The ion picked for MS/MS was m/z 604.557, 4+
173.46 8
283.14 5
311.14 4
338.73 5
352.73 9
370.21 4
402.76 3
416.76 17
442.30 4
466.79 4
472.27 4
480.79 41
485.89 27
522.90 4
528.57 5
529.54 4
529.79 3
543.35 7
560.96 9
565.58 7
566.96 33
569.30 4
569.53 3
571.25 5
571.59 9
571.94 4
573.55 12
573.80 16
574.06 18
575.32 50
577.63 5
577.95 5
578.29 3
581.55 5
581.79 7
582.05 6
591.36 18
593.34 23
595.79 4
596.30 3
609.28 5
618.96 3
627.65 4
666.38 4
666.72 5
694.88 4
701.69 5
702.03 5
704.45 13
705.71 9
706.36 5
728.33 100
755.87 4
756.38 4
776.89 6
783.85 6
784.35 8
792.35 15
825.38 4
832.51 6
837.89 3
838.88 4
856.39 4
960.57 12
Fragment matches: 728.33 is y13²⁺, 485.89 is y13³⁺, 792.35 is y14²⁺, 528.57 is y14³⁺, 856.39 is y15²⁺, 591.36 is b6, 704.45 is b7, 352.73 is b7²⁺, 832.51 is b8, 416.76 is b8²⁺, 960.57 is b9, 480.79 is b9²⁺, 825.38 is y7-H2O, 783.85 is y14-NH3²⁺, 472.27 is b9-NH3²⁺, 370.21 is int(LQQ), 784.35 is y14-NH3²⁺ isotope
Candidate: AHLVGLLQQPEMSPAHEVESDK
Match confidence: 60%
Alternatives: another sequence or form (40%)
Precursor neutral mass: 2414.199 Da

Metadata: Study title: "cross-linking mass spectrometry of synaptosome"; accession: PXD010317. Species: Mus musculus. The sample: run type: fraction series; strain: C57BL/6; material: cerebellum; extract: synaptosome fraction; treatment: DSSO cross-linking; fraction: SCX fraction 17. The digest was prepared with trypsin. Spectra from LTQ Orbitrap Elite, fragmentation method CID.